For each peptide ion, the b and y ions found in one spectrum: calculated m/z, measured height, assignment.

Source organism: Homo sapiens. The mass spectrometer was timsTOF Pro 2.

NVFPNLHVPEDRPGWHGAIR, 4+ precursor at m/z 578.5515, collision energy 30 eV
mz 870.4581 intens 100 (y15++)
mz 695.8524 intens 79 (y12++)
mz 745.3866 intens 67 (y13++)
mz 361.1870 intens 54 (b3)
mz 813.9160 intens 40 (y14++)
mz 525.2912 intens 32 (y9++)
mz 574.2984 intens 29 (b10++)

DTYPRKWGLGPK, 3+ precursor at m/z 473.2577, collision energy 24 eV
mz 519.8140 intens 100 (y9++)
mz 601.3456 intens 61 (y10++)
mz 587.8038 intens 26 (b10++)
mz 471.2926 intens 20 (y5)
mz 471.2876 intens 20 (y8++)
mz 244.1656 intens 14 (y2)
mz 636.3302 intens 14 (b11++)
mz 414.2711 intens 9 (y4)
mz 657.3719 intens 4 (y6)
mz 301.1870 intens 4 (y3)
mz 651.8695 intens 4 (y11++)

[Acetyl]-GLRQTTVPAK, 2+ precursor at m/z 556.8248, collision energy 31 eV
mz 315.2027 intens 100 (y3)
mz 218.1499 intens 56 (y2)
mz 414.2711 intens 49 (y4)
mz 598.3307 intens 49 (b5)
mz 515.3188 intens 23 (y5)
mz 798.4468 intens 22 (b7)
mz 497.2831 intens 11 (b4)

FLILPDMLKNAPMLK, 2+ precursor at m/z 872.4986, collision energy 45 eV
mz 374.2438 intens 100 (b3)
mz 261.1598 intens 61 (b2)
mz 673.3702 intens 43 (y6)
mz 1257.6694 intens 39 (y11)
mz 1045.5897 intens 35 (y9)
mz 391.2374 intens 34 (y3)
mz 559.3272 intens 26 (y5)
mz 801.4651 intens 25 (y7)
mz 488.2901 intens 19 (y4)
mz 1185.6700 intens 13 (b10)
mz 487.3279 intens 11 (b4)
mz 1160.6166 intens 11 (y10)
mz 584.3807 intens 7 (b5)
mz 1483.8375 intens 7 (y13)
mz 943.5322 intens 6 (b8)
mz 914.5492 intens 6 (y8)
mz 1370.7534 intens 6 (y12)

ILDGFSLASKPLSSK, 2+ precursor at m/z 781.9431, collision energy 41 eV
mz 531.3137 intens 100 (y5)
mz 227.1754 intens 43 (b2)
mz 234.1448 intens 43 (y2)
mz 817.4778 intens 37 (y8)
mz 399.2238 intens 33 (b4)
mz 633.3243 intens 33 (b6)
mz 1221.6837 intens 28 (y12)
mz 746.4083 intens 27 (b7)
mz 1336.7107 intens 27 (y13)
mz 546.2922 intens 26 (b5)
mz 1017.5939 intens 24 (y10)
mz 746.4407 intens 22 (y7)
mz 817.4454 intens 22 (b8)
mz 342.2024 intens 12 (b3)
mz 321.1768 intens 11 (y3)
mz 659.4086 intens 11 (y6)
mz 930.5618 intens 11 (y9)
mz 1164.6624 intens 11 (y11)

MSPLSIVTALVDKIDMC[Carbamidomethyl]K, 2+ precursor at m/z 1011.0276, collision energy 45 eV
mz 553.2109 intens 100 (y4)
mz 909.4169 intens 74 (y7)
mz 666.2949 intens 71 (y5)
mz 1192.6064 intens 60 (y10)
mz 516.2487 intens 54 (b5)
mz 794.3899 intens 43 (y6)
mz 1392.7225 intens 33 (y12)
mz 1505.8066 intens 33 (y13)
mz 728.4011 intens 16 (b7)
mz 1121.5693 intens 16 (y9)
mz 1293.6542 intens 16 (y11)

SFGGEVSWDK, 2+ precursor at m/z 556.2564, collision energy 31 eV
mz 877.4050 intens 100 (y8)
mz 535.2511 intens 60 (y4)
mz 448.2191 intens 47 (y3)
mz 262.1397 intens 23 (y2)
mz 634.3195 intens 22 (y5)
mz 478.1932 intens 21 (b5)
mz 820.3835 intens 18 (y7)
mz 292.1292 intens 14 (b3)
mz 235.1077 intens 9 (b2)
mz 1024.4734 intens 9 (y9)
mz 763.3621 intens 4 (y6)

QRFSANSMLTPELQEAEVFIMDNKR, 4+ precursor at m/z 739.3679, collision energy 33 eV
mz 663.3243 intens 100 (y5)
mz 740.3666 intens 90 (y12++)
mz 1017.0222 intens 54 (y17++)
mz 922.4200 intens 52 (b8)
mz 1035.5040 intens 34 (b9)
mz 866.9198 intens 14 (b15++)
mz 1016.4938 intens 14 (b18++)

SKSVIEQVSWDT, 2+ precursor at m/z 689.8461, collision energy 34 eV
mz 515.3188 intens 100 (b5)
mz 421.1718 intens 98 (y3)
mz 216.1343 intens 77 (b2)
mz 402.2347 intens 75 (b4)
mz 958.5204 intens 74 (b9)
mz 1144.5997 intens 62 (b10)
mz 303.1663 intens 60 (b3)
mz 735.3308 intens 55 (y6)
mz 508.2038 intens 36 (y4)
mz 644.3614 intens 34 (b6)
mz 1259.6266 intens 34 (b11)
mz 607.2722 intens 30 (y5)
mz 772.4199 intens 27 (b7)
mz 871.4883 intens 26 (b8)